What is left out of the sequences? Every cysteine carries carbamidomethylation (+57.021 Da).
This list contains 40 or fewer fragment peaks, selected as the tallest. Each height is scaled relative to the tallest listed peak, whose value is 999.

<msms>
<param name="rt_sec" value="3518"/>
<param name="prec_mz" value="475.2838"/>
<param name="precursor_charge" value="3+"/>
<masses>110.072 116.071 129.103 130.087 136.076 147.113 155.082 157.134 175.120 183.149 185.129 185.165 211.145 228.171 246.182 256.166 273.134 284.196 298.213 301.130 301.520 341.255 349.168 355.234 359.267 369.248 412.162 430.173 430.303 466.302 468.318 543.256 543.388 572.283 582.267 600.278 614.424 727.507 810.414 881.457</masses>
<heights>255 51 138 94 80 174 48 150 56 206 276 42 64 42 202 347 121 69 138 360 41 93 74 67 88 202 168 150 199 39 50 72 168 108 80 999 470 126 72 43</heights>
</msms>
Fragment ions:
y1 +K	147.113
y2 +V	246.182
y3 +L	359.267
y4 +A	430.303
y5 +L	543.388
y6 +A	614.424
y7 +I	727.507
b2 +HY	301.130
b3 +E	430.173
b4 +L	543.256
b5 +G	600.278
b6^2 +P	349.168
b7 +I	810.414
b8 +A	881.457
y1-H2O	129.103
y1-NH3	130.087
y2-H2O	228.171
y3-H2O	341.255
b3-H2O	412.162
b5-H2O	582.267
a2	273.134
a5	572.283
GP internal	155.082
IA-CO internal	157.134
PI-CO internal	183.149
IA internal	185.129
PI internal	211.145
ALA internal	256.166
ALV internal	284.196
IAL internal	298.213
IALA internal	369.248
PIALA internal	466.302
Imm-H	110.072
Imm-Y	136.076
Assignment: HYELGPIALALVK (prob. 0.99)
Modified residues: none | Chemical formula: C68H110N16O17 | Monoisotopic mass: 1422.8235 Da | Mass error: +4.3 ppm | Intensity explained: 95% | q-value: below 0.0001 | Order not fixed by the main ion series: H1-Y2

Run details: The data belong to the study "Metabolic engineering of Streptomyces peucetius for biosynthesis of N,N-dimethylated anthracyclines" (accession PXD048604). organism=Streptomyces peucetius subsp. caesius. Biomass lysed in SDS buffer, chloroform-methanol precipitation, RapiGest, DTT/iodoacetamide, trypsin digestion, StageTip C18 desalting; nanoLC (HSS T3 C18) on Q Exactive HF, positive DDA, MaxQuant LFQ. Proteins were proteolysed with trypsin. MS/MS on Q Exactive HF, fragmentation by HCD.